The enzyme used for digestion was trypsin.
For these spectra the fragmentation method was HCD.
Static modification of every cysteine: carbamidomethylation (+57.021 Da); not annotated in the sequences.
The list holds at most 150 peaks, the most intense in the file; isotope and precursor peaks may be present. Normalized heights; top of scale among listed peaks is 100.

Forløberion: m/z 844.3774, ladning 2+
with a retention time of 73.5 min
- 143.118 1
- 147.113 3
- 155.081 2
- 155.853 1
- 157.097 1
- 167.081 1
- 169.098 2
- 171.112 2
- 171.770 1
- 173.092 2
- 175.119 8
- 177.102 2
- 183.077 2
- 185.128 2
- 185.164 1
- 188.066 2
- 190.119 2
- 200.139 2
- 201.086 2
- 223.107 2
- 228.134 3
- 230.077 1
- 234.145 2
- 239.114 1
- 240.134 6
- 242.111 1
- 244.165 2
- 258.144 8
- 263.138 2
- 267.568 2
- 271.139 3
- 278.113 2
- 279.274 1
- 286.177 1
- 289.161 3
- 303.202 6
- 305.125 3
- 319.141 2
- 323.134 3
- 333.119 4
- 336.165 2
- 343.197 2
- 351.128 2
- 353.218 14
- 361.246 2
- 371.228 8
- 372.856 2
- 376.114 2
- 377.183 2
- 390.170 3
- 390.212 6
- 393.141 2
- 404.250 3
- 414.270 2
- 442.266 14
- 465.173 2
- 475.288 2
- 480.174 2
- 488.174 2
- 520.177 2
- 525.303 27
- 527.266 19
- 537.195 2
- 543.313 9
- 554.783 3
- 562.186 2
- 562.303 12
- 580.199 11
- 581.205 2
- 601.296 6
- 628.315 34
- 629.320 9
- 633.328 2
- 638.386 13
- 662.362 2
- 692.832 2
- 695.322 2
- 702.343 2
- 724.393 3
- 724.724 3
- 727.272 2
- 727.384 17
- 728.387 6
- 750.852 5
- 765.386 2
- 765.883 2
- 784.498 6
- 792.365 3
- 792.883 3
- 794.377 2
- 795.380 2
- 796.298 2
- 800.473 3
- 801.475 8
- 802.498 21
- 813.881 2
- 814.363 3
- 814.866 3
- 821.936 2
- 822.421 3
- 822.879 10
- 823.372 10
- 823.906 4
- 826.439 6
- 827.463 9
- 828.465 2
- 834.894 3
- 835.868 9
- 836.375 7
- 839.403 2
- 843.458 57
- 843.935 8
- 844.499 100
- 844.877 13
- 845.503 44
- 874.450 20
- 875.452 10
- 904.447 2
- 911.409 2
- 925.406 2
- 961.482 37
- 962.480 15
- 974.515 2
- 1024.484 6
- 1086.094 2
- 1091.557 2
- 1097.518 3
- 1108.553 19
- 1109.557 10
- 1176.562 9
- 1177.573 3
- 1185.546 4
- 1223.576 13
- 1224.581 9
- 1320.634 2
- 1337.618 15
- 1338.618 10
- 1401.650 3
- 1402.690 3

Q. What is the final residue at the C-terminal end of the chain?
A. Arginine, R.

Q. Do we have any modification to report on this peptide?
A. Yes, this peptide carries carbamylation on the N-terminus.

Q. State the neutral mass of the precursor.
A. The m/z less the proton mass (1.00728), all multiplied by 2, is 1686.740 Da.

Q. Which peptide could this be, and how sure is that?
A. (carb)-GSYNDFSFVTHTNR (0.99)

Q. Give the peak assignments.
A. 175.119 = y(1); 289.161 = y(2); 390.212 = y(3); 527.266 = y(4); 628.315 = y(5); 727.384 = y(6); 874.450 = y(7); 961.482 = y(8); 1108.553 = y(9); 554.783 = y(9)^2+; 1223.576 = y(10); 1337.618 = y(11); 750.852 = y(12)^2+; 188.066 = b(2); 351.128 = b(3); 465.173 = b(4); 580.199 = b(5); 727.272 = b(6); 333.119 = b(3)-18; 562.186 = b(5)-18; 796.298 = b(7)-18; 323.134 = a(3); 835.868 = prec-17^2+; 230.077 = int ND; 239.114 = int TH; 278.113 = int YN; 393.141 = int YND; 480.174 = int SYND; 581.205 = b(5) M+1; 629.320 = y(5) M+1; 728.387 = y(6) M+1; 836.375 = prec-17^2+ M+1; 875.452 = y(7) M+1; 962.480 = y(8) M+1; 1109.557 = y(9) M+1; 1224.581 = y(10) M+1; 1338.618 = y(11) M+1

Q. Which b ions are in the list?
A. b2, b3, b4, b5 and b6.